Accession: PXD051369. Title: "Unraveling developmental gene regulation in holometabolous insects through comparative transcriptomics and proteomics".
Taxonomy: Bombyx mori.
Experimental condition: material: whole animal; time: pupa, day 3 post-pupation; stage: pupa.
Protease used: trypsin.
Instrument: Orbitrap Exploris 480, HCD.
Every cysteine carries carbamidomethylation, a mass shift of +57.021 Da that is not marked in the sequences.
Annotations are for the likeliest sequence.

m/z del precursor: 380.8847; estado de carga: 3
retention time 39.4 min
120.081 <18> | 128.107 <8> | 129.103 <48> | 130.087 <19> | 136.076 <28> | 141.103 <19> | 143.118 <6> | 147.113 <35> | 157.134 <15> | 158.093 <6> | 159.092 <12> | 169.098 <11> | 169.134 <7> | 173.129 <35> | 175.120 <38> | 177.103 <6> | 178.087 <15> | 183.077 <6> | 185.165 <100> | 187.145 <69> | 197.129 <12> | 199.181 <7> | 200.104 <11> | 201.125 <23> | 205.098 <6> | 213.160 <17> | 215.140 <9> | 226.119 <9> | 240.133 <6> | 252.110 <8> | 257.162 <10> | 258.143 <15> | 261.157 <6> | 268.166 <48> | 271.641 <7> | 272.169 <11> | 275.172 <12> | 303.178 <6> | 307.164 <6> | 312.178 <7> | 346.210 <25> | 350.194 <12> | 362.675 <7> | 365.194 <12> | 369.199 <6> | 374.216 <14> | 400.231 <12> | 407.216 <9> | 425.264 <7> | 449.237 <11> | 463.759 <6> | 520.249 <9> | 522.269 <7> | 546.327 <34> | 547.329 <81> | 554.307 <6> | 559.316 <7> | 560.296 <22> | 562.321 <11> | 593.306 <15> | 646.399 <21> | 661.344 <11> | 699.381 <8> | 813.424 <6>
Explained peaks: 187.145 a2 | 129.103 y1-H2O | 147.113 y1 | 130.087 y1-NH3 | 197.129 b2-H2O | 350.194 y6 2+ | 449.237 y4 | 562.321 y5 | 215.140 b2 | 407.216 y7 2+ | 699.381 y6 | 813.424 y7 | 463.759 y8 2+ | 261.157 y2
Candidate: TLINHLSTNK, 0.99
Mods: none
Precursor error: +2.1 ppm
Share of listed intensity explained: 24%
Bond coverage: 7 of 9
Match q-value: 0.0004
Protein match: Eukaryotic translation initiation factor 3 subunit E (eIF3-S6, Q2F5R8)
Residues: 115-124
Species: Bombyx mori
Observed mass: 1139.632 Da